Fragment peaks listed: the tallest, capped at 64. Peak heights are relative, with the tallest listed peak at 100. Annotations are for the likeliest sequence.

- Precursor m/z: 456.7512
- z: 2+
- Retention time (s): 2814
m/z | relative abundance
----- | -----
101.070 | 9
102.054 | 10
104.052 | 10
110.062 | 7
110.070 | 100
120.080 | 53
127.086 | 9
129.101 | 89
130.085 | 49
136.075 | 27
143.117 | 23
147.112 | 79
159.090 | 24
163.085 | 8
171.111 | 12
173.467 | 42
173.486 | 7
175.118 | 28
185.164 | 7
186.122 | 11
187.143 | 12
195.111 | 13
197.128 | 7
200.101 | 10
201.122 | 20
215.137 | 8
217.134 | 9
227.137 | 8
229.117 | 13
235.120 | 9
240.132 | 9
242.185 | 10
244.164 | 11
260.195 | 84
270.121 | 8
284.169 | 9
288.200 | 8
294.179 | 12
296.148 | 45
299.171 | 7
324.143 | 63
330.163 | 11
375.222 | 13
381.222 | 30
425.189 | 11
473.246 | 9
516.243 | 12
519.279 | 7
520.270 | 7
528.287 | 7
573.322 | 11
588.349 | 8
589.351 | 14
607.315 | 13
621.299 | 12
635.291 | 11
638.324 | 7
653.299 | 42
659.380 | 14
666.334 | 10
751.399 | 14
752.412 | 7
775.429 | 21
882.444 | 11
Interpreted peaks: 147.112 y1 +K, 260.195 y2 +L, 375.222 y3 +D, 589.351 y5 +TI, 775.429 y6 +W, 324.143 b2 +HW, 425.189 b3 +T, 653.299 b5 +ID, 129.101 y1-H2O, 130.085 y1-NH3, 242.185 y2-H2O, 635.291 b5-H2O, 296.148 a2, 187.143 TI-CO internal, 197.128 TI-H2O internal, 201.122 ID-CO internal, 215.137 TI internal, 229.117 ID internal, 330.163 TID internal, 516.243 WTID internal, 110.070 immonium H, 159.090 immonium W
Proposed sequence: HWTIDLK
Assignment confidence: 0.99
Other possibilities: -
PTMs: none
Chemical formula: C43H65N11O11
Calculated mass: 911.4865 Da
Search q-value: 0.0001
Protein match: Peroxisomal multifunctional enzyme type 2 (ROHU_019218, A0A498NEL9)
Observed mass: 911.488 Da
Order not shown by the fragments: none

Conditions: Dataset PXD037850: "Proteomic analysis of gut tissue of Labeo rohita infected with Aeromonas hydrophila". Species sampled: Labeo rohita. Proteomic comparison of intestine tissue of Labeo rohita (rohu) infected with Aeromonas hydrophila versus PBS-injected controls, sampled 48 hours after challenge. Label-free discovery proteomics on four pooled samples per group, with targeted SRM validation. Recorded for this sample: material: intestine tissue; treatment: vehicle (PBS injection); time: 48 hours post infection. Cleaved with trypsin. Instrument: Orbitrap Fusion (fragmentation by HCD).